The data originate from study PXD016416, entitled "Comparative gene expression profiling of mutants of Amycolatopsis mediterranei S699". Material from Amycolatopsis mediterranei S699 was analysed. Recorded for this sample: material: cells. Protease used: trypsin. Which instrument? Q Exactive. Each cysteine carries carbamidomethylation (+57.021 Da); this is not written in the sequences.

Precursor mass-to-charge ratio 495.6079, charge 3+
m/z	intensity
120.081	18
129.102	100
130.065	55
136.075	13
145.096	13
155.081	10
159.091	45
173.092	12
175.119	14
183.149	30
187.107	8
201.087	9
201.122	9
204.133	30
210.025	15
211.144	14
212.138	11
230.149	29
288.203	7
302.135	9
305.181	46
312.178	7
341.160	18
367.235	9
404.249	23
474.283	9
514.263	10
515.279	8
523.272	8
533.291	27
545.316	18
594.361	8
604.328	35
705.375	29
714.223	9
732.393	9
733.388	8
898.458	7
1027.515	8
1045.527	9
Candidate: unassigned